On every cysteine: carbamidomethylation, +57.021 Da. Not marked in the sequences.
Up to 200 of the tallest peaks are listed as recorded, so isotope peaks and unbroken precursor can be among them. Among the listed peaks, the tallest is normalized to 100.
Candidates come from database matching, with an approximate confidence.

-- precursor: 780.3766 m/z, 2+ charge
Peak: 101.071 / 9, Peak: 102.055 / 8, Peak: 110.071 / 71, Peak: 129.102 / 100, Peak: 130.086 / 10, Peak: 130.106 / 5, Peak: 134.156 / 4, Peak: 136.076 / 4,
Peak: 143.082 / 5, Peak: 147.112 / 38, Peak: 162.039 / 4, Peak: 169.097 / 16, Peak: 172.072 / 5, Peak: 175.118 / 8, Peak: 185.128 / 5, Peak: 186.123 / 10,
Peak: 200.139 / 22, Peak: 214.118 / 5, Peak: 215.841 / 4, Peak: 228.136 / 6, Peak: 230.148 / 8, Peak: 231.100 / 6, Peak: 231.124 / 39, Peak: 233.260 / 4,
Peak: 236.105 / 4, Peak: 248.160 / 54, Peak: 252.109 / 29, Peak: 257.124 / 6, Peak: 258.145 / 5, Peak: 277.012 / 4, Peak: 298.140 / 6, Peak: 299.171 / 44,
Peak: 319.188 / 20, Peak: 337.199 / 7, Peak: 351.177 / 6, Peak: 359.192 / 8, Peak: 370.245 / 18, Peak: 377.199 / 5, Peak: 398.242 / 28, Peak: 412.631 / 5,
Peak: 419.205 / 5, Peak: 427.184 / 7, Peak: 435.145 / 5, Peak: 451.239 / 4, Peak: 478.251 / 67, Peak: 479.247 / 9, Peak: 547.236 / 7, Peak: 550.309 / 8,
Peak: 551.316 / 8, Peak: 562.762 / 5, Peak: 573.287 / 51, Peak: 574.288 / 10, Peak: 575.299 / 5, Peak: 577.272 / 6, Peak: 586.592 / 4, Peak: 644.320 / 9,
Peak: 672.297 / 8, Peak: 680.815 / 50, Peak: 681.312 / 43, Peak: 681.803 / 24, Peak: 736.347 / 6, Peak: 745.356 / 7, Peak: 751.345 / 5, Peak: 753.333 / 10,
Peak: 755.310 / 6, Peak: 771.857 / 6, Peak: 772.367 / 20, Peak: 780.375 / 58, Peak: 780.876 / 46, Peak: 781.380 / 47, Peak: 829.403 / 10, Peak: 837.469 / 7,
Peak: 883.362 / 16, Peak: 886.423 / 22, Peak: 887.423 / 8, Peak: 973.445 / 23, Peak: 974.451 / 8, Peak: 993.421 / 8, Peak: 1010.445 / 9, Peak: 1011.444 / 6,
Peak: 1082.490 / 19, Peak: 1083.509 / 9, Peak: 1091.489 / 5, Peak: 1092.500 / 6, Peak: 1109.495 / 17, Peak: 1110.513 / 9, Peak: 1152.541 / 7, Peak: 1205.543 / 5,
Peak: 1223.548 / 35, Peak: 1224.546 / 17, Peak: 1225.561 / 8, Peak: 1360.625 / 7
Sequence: AKHNVQEGW[+31.9898]TETK 0.85
Modified residues: dioxidation on W9 | Calculated monoisotopic mass: 1558.7376 Da | Precursor error: +0.7 ppm | Intensity explained: 63% | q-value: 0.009
Explained peaks: y_1-H2O 129.102; Imm-H 110.071; y_4 478.251; precursor++ 780.375; y_2 248.160; y_11++ 680.815; precursor++ 2nd isotope 781.380; precursor++ isotope 780.876; y_11++ isotope 681.312; y_1 147.112; y_10 1223.548; internal-HN 252.109; b_2 200.139; b_3-H2O 319.188; b_9 1082.490; y_9 1109.495; y_10 isotope 1224.546; y_1-NH3 130.086; internal-NV-CO 186.123; y_6 753.333; y_8 1010.445; Imm-Q 101.071; b_5 550.309; Imm-E 102.055; y_3-H2O 359.192; y_11-NH3++ 672.297; y_2-H2O 230.148; y_8-NH3 993.421; y_11 1360.625; b_3 337.199; internal-HNV 351.177; y_8 isotope 1011.444; internal-VQ 228.136; y_9-NH3 1092.500; precursor-NH3++ 771.857; y_12-NH3++ 736.347; y_9-H2O 1091.489; y_10-H2O 1205.543; internal-NV 214.118; y_3 377.199; y_1-H2O isotope 130.106; b_4 451.239

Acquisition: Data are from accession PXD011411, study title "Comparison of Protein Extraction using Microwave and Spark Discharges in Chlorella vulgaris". This sample is of Chlorella vulgaris origin. Sample conditions: material: whole cells; treatment: spark discharge; extract: pellet; time: directly processed. The peptides come from proteins digested with trypsin. Spectra were recorded on Q Exactive using HCD fragmentation.